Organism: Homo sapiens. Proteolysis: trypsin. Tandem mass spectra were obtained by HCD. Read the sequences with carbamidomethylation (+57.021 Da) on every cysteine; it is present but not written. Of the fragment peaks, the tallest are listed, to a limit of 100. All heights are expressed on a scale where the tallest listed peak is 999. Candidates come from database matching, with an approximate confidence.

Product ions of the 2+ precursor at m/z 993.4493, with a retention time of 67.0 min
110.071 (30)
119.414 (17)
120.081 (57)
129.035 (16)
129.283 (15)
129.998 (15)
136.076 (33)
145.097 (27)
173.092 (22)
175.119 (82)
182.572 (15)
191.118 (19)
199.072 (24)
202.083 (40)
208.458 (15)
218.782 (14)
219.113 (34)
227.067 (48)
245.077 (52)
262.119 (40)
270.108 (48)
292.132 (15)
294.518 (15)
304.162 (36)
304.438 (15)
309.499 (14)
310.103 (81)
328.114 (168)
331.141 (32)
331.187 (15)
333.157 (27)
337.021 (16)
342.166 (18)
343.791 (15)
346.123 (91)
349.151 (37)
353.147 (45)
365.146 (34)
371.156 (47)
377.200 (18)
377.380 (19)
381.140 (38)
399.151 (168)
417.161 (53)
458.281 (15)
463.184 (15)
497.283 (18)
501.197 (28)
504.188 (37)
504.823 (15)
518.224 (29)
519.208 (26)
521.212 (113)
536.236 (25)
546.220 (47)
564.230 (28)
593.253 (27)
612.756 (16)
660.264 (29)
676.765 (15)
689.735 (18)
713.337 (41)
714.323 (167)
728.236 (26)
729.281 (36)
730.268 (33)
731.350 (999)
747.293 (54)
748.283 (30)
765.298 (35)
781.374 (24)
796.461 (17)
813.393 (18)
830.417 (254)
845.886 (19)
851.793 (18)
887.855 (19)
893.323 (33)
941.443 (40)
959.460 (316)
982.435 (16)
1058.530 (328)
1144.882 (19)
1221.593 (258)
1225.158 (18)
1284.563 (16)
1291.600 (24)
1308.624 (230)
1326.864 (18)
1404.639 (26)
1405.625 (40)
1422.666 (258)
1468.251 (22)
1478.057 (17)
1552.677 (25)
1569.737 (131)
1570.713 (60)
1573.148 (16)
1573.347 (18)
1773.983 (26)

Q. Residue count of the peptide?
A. Residues: 17.

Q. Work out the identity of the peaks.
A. 120.08 (imm(F)), 136.08 (imm(Y)), 145.10 (int(TA-CO)), 173.09 (int(TA)), 175.12 (y1+), 191.12 (int(AF-CO)), 202.08 (int(NS)), 219.11 (int(AF)), 227.07 (b2-H2O+), 245.08 (b2+), 262.12 (int(FN)), 304.16 (y2+), 328.11 (b3-H2O+), 331.14 (int(IGC)), 333.16 (int(AFN)), 346.12 (b3+), 349.15 (int(FNS)), 365.15 (int(NSY)), 399.15 (b4-H2O+), 417.16 (b4+), 504.19 (y4-NH3+), 521.21 (y4+), 536.24 (a5+), 546.22 (b5-H2O+), 564.23 (b5+), 660.26 (b6-H2O+), 713.34 (y6-H2O+), 714.32 (y6-NH3+), 731.35 (y6+), 747.29 (b7-H2O+), 748.28 (b7-NH3+), 765.30 (b7+), 813.39 (y7-NH3+), 830.42 (y7+), 941.44 (y8-H2O+), 959.46 (y8+), 1058.53 (y9+), 1221.59 (y10+), 1291.60 (y11-NH3+), 1308.62 (y11+), 1422.67 (y12+), 1569.74 (y13+)

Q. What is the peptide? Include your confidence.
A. EDTAFNSYVEVPIGCER
Conf.: near certain

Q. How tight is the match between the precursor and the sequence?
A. A theoretical m/z of 993.4491 puts the error at +0.2 ppm.

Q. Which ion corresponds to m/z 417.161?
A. The peak at m/z 417.161 is b4+: the first 4 residues (EDTA), charge 1+.

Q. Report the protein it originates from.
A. Plexin-A4 (PLXNA4, Q9HCM2), residues 286 to 302.